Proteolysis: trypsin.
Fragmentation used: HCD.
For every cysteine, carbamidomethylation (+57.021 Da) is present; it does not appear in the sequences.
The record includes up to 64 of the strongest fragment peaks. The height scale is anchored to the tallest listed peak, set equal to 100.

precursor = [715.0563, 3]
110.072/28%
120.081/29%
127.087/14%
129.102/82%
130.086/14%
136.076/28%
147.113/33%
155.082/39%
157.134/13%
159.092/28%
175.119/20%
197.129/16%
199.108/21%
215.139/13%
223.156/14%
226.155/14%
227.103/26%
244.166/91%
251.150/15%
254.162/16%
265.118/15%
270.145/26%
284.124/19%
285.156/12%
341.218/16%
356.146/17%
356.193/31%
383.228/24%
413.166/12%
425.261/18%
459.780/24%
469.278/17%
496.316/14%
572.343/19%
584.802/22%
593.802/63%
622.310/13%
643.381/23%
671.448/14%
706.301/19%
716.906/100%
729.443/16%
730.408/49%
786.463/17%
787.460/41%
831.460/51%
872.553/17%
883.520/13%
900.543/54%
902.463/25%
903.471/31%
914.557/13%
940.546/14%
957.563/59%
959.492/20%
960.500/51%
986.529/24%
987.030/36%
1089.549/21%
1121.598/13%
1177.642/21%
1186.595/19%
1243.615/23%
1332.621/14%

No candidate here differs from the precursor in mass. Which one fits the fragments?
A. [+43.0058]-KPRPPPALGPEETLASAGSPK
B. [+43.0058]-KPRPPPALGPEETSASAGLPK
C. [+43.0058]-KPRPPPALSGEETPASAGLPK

Candidate B, [+43.0058]-KPRPPPALGPEETSASAGLPK.

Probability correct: 99%
Peaks accounted for: 127.087 is internal GP-28, 129.102 is y(1)-18, 130.086 is y(1)-17, 147.113 is y(1), 155.082 is internal GP, 199.108 is internal PE-28, 226.155 is y(2)-18, 227.103 is internal PE, 244.166 is y(2), 251.150 is b(2)-18, 254.162 is internal PR, 284.124 is internal GPE, 356.146 is internal PEE, 413.166 is internal GPEE, 425.261 is b(3), 572.343 is y(6), 584.802 is y(12)-18^2, 593.802 is y(12)^2, 622.310 is y(13)^2, 643.381 is y(7), 730.408 is y(8), 787.460 is b(7), 831.460 is y(9), 883.520 is b(8)-17, 900.543 is b(8), 957.563 is b(9), 960.500 is y(10), 986.529 is y(20)^2, 987.030 is y(20)^2 iso1, 1089.549 is y(11), 1186.595 is y(12), 1243.615 is y(13)